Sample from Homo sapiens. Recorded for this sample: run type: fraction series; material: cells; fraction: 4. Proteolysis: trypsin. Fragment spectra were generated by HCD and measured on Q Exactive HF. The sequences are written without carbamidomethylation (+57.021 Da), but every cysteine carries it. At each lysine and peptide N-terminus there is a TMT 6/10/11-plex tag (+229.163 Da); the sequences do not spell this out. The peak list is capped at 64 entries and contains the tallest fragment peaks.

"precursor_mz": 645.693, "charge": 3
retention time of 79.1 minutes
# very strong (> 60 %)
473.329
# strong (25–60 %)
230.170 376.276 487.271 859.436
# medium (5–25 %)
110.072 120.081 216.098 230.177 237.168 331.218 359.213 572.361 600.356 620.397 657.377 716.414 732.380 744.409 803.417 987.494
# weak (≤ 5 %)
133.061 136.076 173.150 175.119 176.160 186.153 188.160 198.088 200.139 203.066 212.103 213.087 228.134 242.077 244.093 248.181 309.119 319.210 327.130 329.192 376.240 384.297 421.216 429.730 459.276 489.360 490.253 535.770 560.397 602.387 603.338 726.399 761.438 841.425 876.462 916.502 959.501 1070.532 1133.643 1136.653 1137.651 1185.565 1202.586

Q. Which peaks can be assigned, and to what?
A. 376.276 y1 +K | 473.329 y2 +P | 237.168 y2^2+ | 620.397 y3 +F | 359.213 b1 +E | 487.271 b2 +Q | 600.356 b3 +L | 657.377 b4 +G | 744.409 b5 +S | 859.436 b6 +D | 987.494 b7 +Q | 1202.586 b9 +TN | 602.387 y3-H2O | 726.399 b5-H2O | 841.425 b6-H2O | 1070.532 b8-H2O | 1185.565 b9-NH3 | 331.218 a1 | 459.276 a2 | 572.361 a3 | 716.414 a5 | 959.501 a7 | 198.088 internal TN-H2O | 200.139 internal NL-CO | 203.066 internal SD | 216.098 internal TN | 228.134 internal NL | 244.093 internal DQ | 120.081 imm F | 230.170 tag ion

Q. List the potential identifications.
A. EQLGSDQTNLFPK
ID confidence: 99%
Other contenders: nothing close

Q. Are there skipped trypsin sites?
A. No.

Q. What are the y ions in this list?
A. y1, y2 and y3.

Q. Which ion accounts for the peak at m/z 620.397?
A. m/z 620.397 corresponds to y3, i.e. the last 3 residues (FPK), charge 1+.

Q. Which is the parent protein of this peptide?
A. Late secretory pathway protein AVL9 homolog (AVL9, Q8NBF6), residues 348 to 360.